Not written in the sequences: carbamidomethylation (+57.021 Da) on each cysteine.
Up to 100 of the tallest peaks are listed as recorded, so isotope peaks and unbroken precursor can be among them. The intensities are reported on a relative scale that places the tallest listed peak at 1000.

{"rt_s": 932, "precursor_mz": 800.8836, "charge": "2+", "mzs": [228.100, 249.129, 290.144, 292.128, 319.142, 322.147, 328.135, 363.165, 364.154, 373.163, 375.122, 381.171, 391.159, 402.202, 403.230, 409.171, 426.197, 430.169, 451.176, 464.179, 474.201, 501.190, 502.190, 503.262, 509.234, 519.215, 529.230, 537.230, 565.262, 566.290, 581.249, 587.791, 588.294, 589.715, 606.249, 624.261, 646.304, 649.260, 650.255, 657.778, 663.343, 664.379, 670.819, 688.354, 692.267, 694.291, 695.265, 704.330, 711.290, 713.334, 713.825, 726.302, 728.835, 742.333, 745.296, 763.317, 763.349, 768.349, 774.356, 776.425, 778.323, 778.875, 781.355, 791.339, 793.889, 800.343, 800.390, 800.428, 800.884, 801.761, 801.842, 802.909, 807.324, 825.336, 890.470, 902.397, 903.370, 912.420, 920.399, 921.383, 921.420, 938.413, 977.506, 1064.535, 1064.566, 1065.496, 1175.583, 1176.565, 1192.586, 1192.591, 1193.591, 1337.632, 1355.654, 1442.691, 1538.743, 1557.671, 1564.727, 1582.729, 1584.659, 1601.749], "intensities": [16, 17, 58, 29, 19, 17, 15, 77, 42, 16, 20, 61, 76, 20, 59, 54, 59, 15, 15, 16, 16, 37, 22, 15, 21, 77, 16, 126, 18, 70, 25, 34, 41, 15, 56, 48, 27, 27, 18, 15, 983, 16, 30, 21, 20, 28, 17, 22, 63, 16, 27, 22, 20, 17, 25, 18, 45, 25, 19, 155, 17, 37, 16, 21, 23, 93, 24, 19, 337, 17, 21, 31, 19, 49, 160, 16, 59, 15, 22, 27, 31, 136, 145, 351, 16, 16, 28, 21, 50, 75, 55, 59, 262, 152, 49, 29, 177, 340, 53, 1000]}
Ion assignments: y(2) +DR = 290.144, y(3) +L = 403.230, y(4) +Y = 566.290, y(5) +P = 663.343, y(6) +L = 776.425, y(7) +N = 890.470, y(8) +S = 977.506, y(9) +S = 1064.535, y(10) +Q = 1192.591, y(11) +Y = 1355.654, y(12) +S = 1442.691, b(4) = 409.171, b(5) +Q = 537.230, b(6) +S = 624.261, b(7) +S = 711.290, b(8) +N = 825.336, b(9) +L = 938.413, y(10)-H2O(2+) = 587.791, y(10)-NH3(2+) = 588.294, y(11)-H2O = 1337.632, y(12)-NH3(2+) = 713.334, b(3)-H2O = 228.100, b(4)-H2O = 391.159, b(5)-H2O = 519.215, b(6)-H2O = 606.249, b(8)-H2O = 807.324, b(9)-H2O = 920.399, b(9)-NH3 = 921.383, a(5) = 509.234, precursor(2+) = 800.884, int(YQ) = 292.128, y(10) iso1 = 1193.591
Plausible peptides:
#1 GTSYQSSNLPYLDR, 0.99
Formula: C69H105N19O25 | Theoretical neutral mass: 1599.7529 Da | Share of listed intensity explained: 54% | From protein: Regulatory protein GntR HTH (Amuc_1673, B2UM47) | Taxon: Akkermansia muciniphila | Order not shown by the fragments: G1-T2, D13-R14

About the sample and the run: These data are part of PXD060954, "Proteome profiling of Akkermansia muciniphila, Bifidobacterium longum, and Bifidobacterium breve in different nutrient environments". Derived from Akkermansia muciniphila ATCC BAA-835. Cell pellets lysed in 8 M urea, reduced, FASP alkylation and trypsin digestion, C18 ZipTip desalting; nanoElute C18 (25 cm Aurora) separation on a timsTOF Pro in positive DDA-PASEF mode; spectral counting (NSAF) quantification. Experimental condition: strain: ATCC BAA-835; treatment: monoculture; medium: BHI base medium; material: cell pellet; time: 24 h. Proteolysis: trypsin. MS used: timsTOF Pro.